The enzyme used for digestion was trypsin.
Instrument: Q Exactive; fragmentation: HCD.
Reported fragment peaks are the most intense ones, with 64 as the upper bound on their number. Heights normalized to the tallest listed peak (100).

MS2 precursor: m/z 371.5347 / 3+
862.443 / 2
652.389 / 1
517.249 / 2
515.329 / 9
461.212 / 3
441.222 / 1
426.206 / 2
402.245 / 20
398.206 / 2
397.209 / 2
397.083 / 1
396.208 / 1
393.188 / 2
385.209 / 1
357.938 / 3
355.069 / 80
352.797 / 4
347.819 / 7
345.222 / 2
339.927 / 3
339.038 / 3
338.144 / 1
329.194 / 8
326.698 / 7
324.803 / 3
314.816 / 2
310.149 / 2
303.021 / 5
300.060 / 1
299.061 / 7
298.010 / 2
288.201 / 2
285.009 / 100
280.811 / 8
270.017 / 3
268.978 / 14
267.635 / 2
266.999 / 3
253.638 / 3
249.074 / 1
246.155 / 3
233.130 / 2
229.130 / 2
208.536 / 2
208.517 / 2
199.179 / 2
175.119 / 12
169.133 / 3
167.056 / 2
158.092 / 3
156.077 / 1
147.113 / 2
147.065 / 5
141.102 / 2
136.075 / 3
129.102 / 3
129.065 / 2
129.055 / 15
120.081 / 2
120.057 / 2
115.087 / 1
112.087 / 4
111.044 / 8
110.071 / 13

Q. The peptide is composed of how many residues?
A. The peptide has 10 residues.

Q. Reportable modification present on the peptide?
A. Yes, the peptide is modified: oxidation on M1.

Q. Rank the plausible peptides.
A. {"M[+15.9949]LAEHLGVAR": 0.99}

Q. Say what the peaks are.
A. {"175.12": "y1", "246.16": "y2", "345.22": "y3", "402.25": "y4", "515.33": "y5", "652.39": "y6", "326.70": "y6^2", "158.09": "y1-17", "229.13": "y2-17", "397.21": "b4-64", "233.13": "a2", "110.07": "imm. H", "112.09": "imm. R-17"}

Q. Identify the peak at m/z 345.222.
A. The peak at m/z 345.222 is assigned to y3, which represents the last 3 residues (VAR), charge 1+.

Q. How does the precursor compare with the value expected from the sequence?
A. Error +1.3 ppm vs. calculated m/z 371.5342.

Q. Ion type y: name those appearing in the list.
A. y1, y2, y3, y4, y5 and y6.